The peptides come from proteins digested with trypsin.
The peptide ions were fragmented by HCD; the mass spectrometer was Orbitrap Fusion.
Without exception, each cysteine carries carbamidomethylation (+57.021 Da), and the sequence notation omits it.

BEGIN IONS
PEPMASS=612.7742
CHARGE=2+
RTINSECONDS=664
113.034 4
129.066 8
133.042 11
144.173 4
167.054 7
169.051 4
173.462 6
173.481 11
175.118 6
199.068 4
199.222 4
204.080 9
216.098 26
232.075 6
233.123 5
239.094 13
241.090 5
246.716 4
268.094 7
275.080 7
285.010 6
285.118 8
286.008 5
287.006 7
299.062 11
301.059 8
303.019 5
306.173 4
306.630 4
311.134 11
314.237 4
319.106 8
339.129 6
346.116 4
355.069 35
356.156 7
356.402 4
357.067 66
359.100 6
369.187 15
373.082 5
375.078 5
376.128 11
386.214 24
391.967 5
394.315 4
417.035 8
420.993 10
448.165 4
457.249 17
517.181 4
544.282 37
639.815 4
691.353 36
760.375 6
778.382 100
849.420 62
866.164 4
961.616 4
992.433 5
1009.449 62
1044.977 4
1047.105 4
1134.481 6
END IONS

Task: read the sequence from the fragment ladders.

The precursor is at m/z 612.7742, its charge is 2+, and its neutral mass is 1223.534 Da.

y ladder, starting at 19.018 for water plus a proton, read from the C-terminus:
y1 175.118: +156.100 = R
y3 386.214: +211.096 = tentatively N + P, order unknown
y4 457.249: +71.035 = A
y5 544.282: +87.033 = S
y6 691.353: +147.071 = F
y7 778.382: +87.029 = S
y8 849.420: +71.038 = A
y9 1009.449: +160.029 = C(+57.02)
From the last y ion to the whole peptide (MH+): 215.09 = tentatively N + T, or Q + S, order unknown

The b series is read from the N-terminus and starts from a proton (1.007):
b2 216.098: +215.091 = tentatively N + T, or Q + S, order unknown
b3 376.128: +160.030 = C(+57.02)

The steps fix (215.091 Da)CASFSA(211.096 Da)R, where a mass stands for residues that they leave open.

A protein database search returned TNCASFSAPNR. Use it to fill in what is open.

TN weighs 215.091, for the gap of 215.091.
PN weighs 211.096, for the gap of 211.096.
The peptide's calculated mass is 1223.535 Da.

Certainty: 99%
Identified fragments: y7 (778.38) | y8 (849.42) | y9 (1009.45) | y5 (544.28) | y6 (691.35) | b2 (216.10) | y3 (386.21) | y4 (457.25) | y3-NH3 (369.19) | b3 (376.13) | immonium C(cam) (133.04) | int. CA-CO (204.08) | int. CAS (319.11) | int. NC (275.08) | b3-NH3 (359.10) | y1 (175.12) | int. CA (232.08) | y7-H2O (760.38) | int. NCA (346.12) | b2-NH3 (199.07)